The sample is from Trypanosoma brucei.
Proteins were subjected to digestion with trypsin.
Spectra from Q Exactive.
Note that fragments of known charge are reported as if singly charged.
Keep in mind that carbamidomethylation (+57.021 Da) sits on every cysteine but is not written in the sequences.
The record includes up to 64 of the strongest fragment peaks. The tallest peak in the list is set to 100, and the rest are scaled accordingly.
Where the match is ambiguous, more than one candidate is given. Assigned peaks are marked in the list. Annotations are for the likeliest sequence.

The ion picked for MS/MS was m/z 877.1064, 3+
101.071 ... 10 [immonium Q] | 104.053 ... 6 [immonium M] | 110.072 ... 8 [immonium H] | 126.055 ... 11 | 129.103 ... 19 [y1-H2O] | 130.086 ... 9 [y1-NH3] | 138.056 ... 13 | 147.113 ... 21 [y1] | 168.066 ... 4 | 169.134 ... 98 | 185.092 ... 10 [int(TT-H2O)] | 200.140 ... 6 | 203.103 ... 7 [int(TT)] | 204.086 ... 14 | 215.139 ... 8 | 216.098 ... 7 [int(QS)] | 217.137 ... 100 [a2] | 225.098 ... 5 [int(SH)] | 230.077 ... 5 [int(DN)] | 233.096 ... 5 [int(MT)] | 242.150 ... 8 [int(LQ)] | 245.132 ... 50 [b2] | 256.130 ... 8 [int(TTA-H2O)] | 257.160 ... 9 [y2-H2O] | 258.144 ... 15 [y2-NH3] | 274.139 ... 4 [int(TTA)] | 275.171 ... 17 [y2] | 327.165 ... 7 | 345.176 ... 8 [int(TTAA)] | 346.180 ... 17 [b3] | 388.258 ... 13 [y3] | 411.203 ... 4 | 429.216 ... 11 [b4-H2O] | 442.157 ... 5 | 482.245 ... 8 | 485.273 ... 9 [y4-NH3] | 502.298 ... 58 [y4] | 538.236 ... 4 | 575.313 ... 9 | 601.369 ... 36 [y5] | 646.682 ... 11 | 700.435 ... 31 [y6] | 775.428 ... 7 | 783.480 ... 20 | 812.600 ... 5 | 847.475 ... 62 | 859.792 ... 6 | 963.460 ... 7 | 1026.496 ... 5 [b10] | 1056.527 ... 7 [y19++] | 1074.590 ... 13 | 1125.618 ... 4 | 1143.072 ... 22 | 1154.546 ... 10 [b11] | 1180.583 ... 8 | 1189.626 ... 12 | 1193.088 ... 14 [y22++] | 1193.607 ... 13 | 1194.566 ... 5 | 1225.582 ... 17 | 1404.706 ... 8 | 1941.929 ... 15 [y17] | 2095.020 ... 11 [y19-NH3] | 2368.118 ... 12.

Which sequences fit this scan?
LMTTAAVSHNQSSQDNIMVVNLQK (prob. 99%)

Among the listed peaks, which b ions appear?
b2, b3, b10 and b11.

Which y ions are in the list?
y1, y2, y3, y4, y5, y6, y17, y19 and y22.

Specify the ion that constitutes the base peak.
That's a2 at m/z 217.137, in other words the first 2 residues (LM), charge 1+, minus CO.

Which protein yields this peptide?
Amidinotransferase (Tb04.2L9.440, Q581V1), residues 23 to 46.